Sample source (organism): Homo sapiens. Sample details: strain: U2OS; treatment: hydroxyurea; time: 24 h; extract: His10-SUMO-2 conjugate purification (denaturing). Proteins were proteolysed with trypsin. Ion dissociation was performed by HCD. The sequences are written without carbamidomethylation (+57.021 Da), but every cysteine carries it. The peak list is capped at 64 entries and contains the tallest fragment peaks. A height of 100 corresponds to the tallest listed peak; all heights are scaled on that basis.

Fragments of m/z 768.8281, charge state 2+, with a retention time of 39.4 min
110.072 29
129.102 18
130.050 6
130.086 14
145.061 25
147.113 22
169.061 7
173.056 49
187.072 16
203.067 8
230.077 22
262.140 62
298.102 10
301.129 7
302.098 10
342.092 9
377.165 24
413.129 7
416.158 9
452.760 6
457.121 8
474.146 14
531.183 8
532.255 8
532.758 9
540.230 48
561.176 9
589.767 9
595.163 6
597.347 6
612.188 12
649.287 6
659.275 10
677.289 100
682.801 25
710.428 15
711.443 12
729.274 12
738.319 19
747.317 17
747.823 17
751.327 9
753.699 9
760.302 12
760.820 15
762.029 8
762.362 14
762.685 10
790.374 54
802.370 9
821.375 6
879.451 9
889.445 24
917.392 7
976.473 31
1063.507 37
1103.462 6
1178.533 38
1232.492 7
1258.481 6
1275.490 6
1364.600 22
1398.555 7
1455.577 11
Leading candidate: [Carbamyl]-EGEDSSVIHYDDK
Estimated confidence: 99%
Mods: carbamylation on the N-terminus | Molecular formula: C63H93N17O28 | Theoretical neutral mass: 1535.6376 Da | Precursor mass error: +2.6 ppm | Matched intensity: 72% | Protein's organism: Homo sapiens
What each peak is: 110.072 (immonium H); 129.102 (y1-H2O); 130.086 (y1-NH3); 145.061 (a1); 147.113 (y1); 169.061 (int. GE-H2O); 173.056 (b1); 187.072 (int. GE); 203.067 (int. DS); 230.077 (b2); 262.140 (y2); 301.129 (int. HY); 302.098 (int. GED); 377.165 (y3); 416.158 (int. HYD); 474.146 (b4); 531.183 (int. HYDD); 532.255 (y9++); 532.758 (y9++ iso1); 540.230 (y4); 561.176 (b5); 589.767 (y10++); 659.275 (y5-H2O); 677.289 (y5); 682.801 (y12++); 729.274 (b7-H2O); 790.374 (y6); 889.445 (y7); 976.473 (y8); 1063.507 (y9); 1178.533 (y10); 1364.600 (y12)